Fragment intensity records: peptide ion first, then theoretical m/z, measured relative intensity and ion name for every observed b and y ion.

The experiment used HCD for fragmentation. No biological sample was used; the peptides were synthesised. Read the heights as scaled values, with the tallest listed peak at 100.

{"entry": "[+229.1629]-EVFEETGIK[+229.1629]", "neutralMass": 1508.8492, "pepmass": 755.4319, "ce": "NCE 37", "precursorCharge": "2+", "msms": [[359.21, 100, "b(1)+"], [376.28, 66, "y(1)+"], [458.28, 57, "b(2)+"], [489.36, 12, "y(2)+"], [546.38, 34, "y(3)+"], [605.35, 32, "b(3)+"], [647.43, 36, "y(4)+"], [734.39, 39, "b(4)+"], [776.47, 24, "y(5)+"], [863.43, 35, "b(5)+"], [905.51, 20, "y(6)+"], [964.48, 17, "b(6)+"], [1021.50, 30, "b(7)+"], [1052.58, 29, "y(7)+"], [1134.59, 14, "b(8)+"], [1151.65, 18, "y(8)+"]]}

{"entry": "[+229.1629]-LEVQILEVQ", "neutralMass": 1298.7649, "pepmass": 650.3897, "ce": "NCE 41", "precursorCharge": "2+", "msms": [[147.08, 30, "y(1)+"], [246.14, 9, "y(2)+"], [343.25, 6, "b(1)+"], [472.30, 30, "b(2)+"], [571.37, 33, "b(3)+"], [699.42, 100, "b(4)+"], [812.51, 43, "b(5)+"], [925.59, 12, "b(6)+"], [1054.63, 7, "b(7)+"]]}

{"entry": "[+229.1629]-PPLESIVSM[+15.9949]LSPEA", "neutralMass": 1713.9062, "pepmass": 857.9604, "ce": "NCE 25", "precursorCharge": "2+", "msms": [[219.10, 4, "y(2)+"], [316.15, 100, "y(3)+"], [403.18, 15, "y(4)+"], [537.36, 4, "b(3)+"], [666.40, 5, "b(4)+"], [866.52, 6, "b(6)+"], [965.59, 22, "b(7)+"], [1199.65, 9, "b(9)+"], [1312.74, 15, "b(10)+"], [1399.77, 68, "b(11)+"]]}

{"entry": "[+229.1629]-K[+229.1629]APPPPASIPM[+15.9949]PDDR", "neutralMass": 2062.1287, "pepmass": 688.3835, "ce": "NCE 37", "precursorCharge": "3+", "msms": [[175.12, 25, "y(1)+"], [290.15, 39, "y(2)+"], [294.22, 18, "b(1)++"], [329.74, 73, "b(2)++"], [373.66, 4, "y(6)++"], [378.26, 100, "b(3)++"], [426.79, 20, "b(4)++"], [475.32, 4, "b(5)++"], [502.23, 10, "y(4)+"], [557.76, 1, "y(10)++"], [559.36, 16, "b(7)++"], [587.43, 30, "b(1)+"], [602.88, 31, "b(8)++"], [606.29, 8, "y(11)++"], [649.26, 1, "y(5)+"], [654.82, 4, "y(12)++"], [658.47, 28, "b(2)+"], [703.34, 2, "y(13)++"], [746.31, 13, "y(6)+"], [755.52, 6, "b(3)+"], [946.43, 4, "y(8)+"], [1017.47, 3, "y(9)+"], [1114.52, 11, "y(10)+"], [1204.75, 4, "b(8)+"], [1211.57, 8, "y(11)+"], [1308.63, 3, "y(12)+"], [1317.83, 2, "b(9)+"], [1405.68, 1, "y(13)+"]]}

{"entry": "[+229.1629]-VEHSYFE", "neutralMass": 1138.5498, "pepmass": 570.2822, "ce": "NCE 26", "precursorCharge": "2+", "msms": [[148.06, 6, "y(1)+"], [295.13, 53, "y(2)+"], [341.69, 76, "b(4)++"], [423.22, 100, "b(5)++"], [458.19, 8, "y(3)+"], [458.28, 9, "b(2)+"], [496.76, 81, "b(6)++"], [595.34, 30, "b(3)+"], [682.37, 43, "b(4)+"], [845.44, 58, "b(5)+"], [992.50, 4, "b(6)+"]]}

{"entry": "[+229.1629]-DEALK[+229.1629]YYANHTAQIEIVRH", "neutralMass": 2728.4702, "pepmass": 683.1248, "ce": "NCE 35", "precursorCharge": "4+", "msms": [[156.08, 100, "y(1)+"], [312.18, 2, "y(2)+"], [345.20, 16, "b(1)+"], [411.25, 2, "y(3)+"], [474.24, 3, "b(2)+"], [508.31, 14, "b(5)++"], [524.33, 7, "y(4)+"], [545.28, 5, "b(3)+"], [555.30, 9, "b(10)+++"], [588.98, 13, "b(11)+++"], [589.84, 17, "b(6)++"], [612.66, 4, "b(12)+++"], [653.37, 21, "y(5)+"], [655.35, 18, "b(13)+++"], [658.36, 7, "b(4)+"], [671.38, 25, "b(7)++"], [706.89, 30, "b(8)++"], [763.92, 72, "b(9)++"], [766.46, 15, "y(6)+"], [832.45, 4, "b(10)++"], [894.52, 15, "y(7)+"], [965.55, 17, "y(8)+"], [1066.60, 11, "y(9)+"]]}

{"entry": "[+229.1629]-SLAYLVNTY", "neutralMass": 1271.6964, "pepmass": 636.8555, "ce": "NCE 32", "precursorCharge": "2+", "msms": [[182.08, 7, "y(1)+"], [283.13, 13, "y(2)+"], [317.20, 2, "b(1)+"], [397.17, 2, "y(3)+"], [430.29, 4, "b(2)+"], [501.32, 20, "b(3)+"], [664.39, 70, "b(4)+"], [777.47, 100, "b(5)+"], [876.54, 48, "b(6)+"], [990.58, 18, "b(7)+"], [1091.63, 1, "b(8)+"]]}

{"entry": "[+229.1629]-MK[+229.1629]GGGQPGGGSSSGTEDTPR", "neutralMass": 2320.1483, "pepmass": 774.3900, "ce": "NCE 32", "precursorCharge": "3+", "msms": [[175.12, 5, "y(1)+"], [272.17, 8, "y(2)+"], [361.21, 4, "b(1)+"], [373.22, 50, "y(3)+"], [416.76, 4, "b(4)++"], [445.27, 7, "b(5)++"], [488.25, 11, "y(4)+"], [509.30, 100, "b(6)++"], [557.83, 3, "b(7)++"], [586.34, 15, "b(8)++"], [614.85, 12, "b(9)++"], [643.36, 13, "b(10)++"], [652.79, 56, "y(14)++"], [686.87, 11, "b(11)++"], [730.39, 11, "b(12)++"], [802.42, 4, "b(14)++"], [852.94, 5, "b(15)++"], [862.39, 10, "y(8)+"], [889.53, 5, "b(5)+"], [917.46, 7, "b(16)++"], [949.42, 6, "y(9)+"], [974.98, 51, "b(17)++"], [980.98, 4, "y(19)++"], [1017.59, 30, "b(6)+"], [1025.50, 7, "b(18)++"], [1036.45, 3, "y(10)+"], [1093.48, 6, "y(11)+"], [1150.50, 8, "y(12)+"], [1207.52, 7, "y(13)+"], [1304.57, 22, "y(14)+"]]}

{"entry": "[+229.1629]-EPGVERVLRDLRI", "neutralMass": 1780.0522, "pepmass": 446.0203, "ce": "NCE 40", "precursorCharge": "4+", "msms": [[132.10, 2, "y(1)+"], [288.20, 80, "y(2)+"], [336.71, 4, "y(5)++"], [347.56, 5, "y(8)+++"], [359.21, 100, "b(1)+"], [393.25, 2, "y(6)++"], [401.29, 52, "y(3)+"], [422.59, 7, "b(9)+++"], [423.60, 2, "y(10)+++"], [442.79, 5, "y(7)++"], [449.25, 15, "b(6)++"], [456.27, 9, "b(2)+"], [460.93, 27, "b(10)+++"], [474.96, 29, "y(12)+++"], [498.63, 2, "b(11)+++"], [498.79, 7, "b(7)++"], [513.29, 79, "b(3)+"], [516.31, 8, "y(4)+"], [555.33, 4, "b(8)++"], [585.36, 2, "y(9)++"], [612.36, 11, "b(4)+"], [633.38, 2, "b(9)++"], [663.40, 2, "y(11)++"], [711.93, 4, "y(12)++"], [741.40, 4, "b(5)+"], [747.44, 2, "b(11)++"]]}

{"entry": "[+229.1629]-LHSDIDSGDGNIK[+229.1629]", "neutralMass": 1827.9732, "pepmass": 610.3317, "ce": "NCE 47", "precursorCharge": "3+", "msms": [[240.66, 52, "b(2)++"], [284.18, 21, "b(3)++"], [341.69, 100, "b(4)++"], [343.25, 75, "b(1)+"], [376.28, 94, "y(1)+"], [398.23, 2, "b(5)++"], [455.75, 9, "b(6)++"], [480.31, 39, "b(2)+"], [489.36, 26, "y(2)+"], [567.35, 9, "b(3)+"], [603.40, 6, "y(3)+"], [660.42, 12, "y(4)+"], [682.37, 64, "b(4)+"], [775.45, 3, "y(5)+"], [795.46, 3, "b(5)+"], [832.47, 2, "y(6)+"], [910.48, 6, "b(6)+"], [919.50, 2, "y(7)+"]]}

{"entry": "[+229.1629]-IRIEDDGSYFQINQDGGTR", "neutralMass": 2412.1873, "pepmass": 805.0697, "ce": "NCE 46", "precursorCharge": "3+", "msms": [[175.12, 36, "y(1)+"], [250.18, 13, "b(2)++"], [276.17, 4, "y(2)+"], [333.19, 4, "y(3)+"], [343.25, 18, "b(1)+"], [371.24, 13, "b(4)++"], [390.21, 100, "y(4)+"], [428.76, 33, "b(5)++"], [486.27, 35, "b(6)++"], [499.36, 9, "b(2)+"], [505.24, 9, "y(5)+"], [514.78, 11, "b(7)++"], [558.30, 19, "b(8)++"], [633.30, 6, "y(6)+"], [639.83, 9, "b(9)++"], [741.48, 7, "b(4)+"], [747.34, 16, "y(7)+"], [856.51, 17, "b(5)+"], [860.42, 13, "y(8)+"], [971.54, 20, "b(6)+"], [988.48, 7, "y(9)+"], [1028.56, 5, "b(7)+"], [1115.59, 7, "b(8)+"], [1135.55, 4, "y(10)+"], [1278.65, 2, "b(9)+"]]}

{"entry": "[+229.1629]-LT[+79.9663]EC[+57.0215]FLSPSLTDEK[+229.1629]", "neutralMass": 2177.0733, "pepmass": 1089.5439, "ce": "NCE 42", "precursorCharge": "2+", "msms": [[343.25, 63, "b(1)+"], [376.28, 72, "y(1)+"], [505.32, 100, "y(2)+"], [620.35, 28, "y(3)+"], [721.39, 26, "y(4)+"], [921.51, 6, "y(6)+"], [1018.56, 51, "y(7)+"], [1105.59, 20, "y(8)+"]]}

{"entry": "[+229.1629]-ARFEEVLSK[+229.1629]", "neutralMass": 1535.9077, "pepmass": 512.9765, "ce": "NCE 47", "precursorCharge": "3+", "msms": [[229.16, 34, "b(2)++"], [288.70, 10, "y(3)++"], [301.21, 19, "b(1)+"], [302.69, 3, "b(3)++"], [367.21, 43, "b(4)++"], [376.28, 42, "y(1)+"], [431.73, 75, "b(5)++"], [457.31, 6, "b(2)+"], [463.31, 100, "y(2)+"], [467.28, 25, "y(6)++"], [481.27, 14, "b(6)++"], [537.81, 5, "b(7)++"], [576.39, 45, "y(3)+"], [581.33, 1, "b(8)++"], [604.38, 2, "b(3)+"], [675.46, 9, "y(4)+"], [733.42, 11, "b(4)+"], [804.50, 3, "y(5)+"], [862.46, 29, "b(5)+"], [933.55, 10, "y(6)+"], [961.53, 7, "b(6)+"], [1074.61, 2, "b(7)+"], [1080.61, 1, "y(7)+"]]}

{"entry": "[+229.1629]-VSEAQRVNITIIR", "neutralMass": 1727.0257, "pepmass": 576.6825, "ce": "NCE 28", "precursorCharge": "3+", "msms": [[175.12, 98, "y(1)+"], [288.20, 8, "y(2)+"], [329.24, 17, "b(1)+"], [401.29, 9, "y(3)+"], [416.27, 11, "b(2)+"], [450.76, 28, "b(6)++"], [492.82, 4, "y(8)++"], [500.29, 4, "b(7)++"], [502.33, 27, "y(4)+"], [545.31, 60, "b(3)+"], [556.85, 4, "y(9)++"], [557.31, 27, "b(8)++"], [592.37, 73, "y(10)++"], [613.86, 24, "b(9)++"], [615.42, 16, "y(5)+"], [616.35, 35, "b(4)+"], [656.89, 5, "y(11)++"], [664.38, 100, "b(10)++"], [700.40, 47, "y(12)++"], [720.92, 98, "b(11)++"], [729.46, 48, "y(6)+"], [744.41, 13, "b(5)+"], [777.46, 63, "b(12)++"], [828.53, 39, "y(7)+"], [1327.75, 4, "b(10)+"], [1440.84, 2, "b(11)+"]]}